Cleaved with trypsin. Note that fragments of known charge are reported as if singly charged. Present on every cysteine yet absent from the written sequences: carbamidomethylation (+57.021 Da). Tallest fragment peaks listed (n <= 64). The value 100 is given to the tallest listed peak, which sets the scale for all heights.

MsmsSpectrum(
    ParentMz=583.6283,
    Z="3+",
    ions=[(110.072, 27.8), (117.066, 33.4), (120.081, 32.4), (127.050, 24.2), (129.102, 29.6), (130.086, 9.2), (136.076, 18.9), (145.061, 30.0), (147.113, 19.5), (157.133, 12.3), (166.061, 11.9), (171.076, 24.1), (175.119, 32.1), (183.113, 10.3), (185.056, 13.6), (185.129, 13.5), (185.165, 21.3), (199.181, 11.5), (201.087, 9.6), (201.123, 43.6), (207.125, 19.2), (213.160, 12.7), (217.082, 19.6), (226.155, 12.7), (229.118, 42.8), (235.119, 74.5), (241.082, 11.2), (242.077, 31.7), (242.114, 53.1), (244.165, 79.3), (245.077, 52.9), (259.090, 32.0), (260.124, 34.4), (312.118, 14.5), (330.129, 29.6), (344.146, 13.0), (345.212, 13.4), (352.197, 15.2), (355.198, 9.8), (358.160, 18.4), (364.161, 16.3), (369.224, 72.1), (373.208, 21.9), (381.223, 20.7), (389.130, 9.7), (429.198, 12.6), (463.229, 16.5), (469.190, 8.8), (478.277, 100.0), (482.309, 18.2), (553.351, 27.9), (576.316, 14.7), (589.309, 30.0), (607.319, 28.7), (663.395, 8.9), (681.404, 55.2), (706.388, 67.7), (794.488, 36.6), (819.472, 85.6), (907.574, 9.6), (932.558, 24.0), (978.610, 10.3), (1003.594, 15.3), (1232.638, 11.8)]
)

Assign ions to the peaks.
110.07 Imm-H; 117.07 a2; 127.05 b2-H2O; 129.10 y1-H2O; 130.09 y1-NH3; 145.06 b2; 147.11 y1; 226.16 y2-H2O; 242.08 b3-H2O; 244.17 y2; 312.12 int EEA-H2O; 330.13 int EEA; 344.15 int DEV; 358.16 int EVE; 364.16 int EPH; 381.22 y3; 389.13 b4; 429.20 int VEEA; 463.23 int VEPH; 478.28 y4; 589.31 y5-H2O; 607.32 y5; 706.39 y6; 819.47 y7; 932.56 y8; 1003.59 y9

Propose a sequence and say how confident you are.
GSDEVEEAILVEPHPK
Estimated confidence: secure

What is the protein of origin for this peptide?
AP-3 complex subunit delta (LOC118262363, A0A9R0CUB8, Spodoptera frugiperda), residues 932 to 947 (other genes whose proteins hold it: 1).

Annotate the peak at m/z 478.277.
The ion observed at m/z 478.277 is y4. It represents the last 4 residues (PHPK), charge 1+.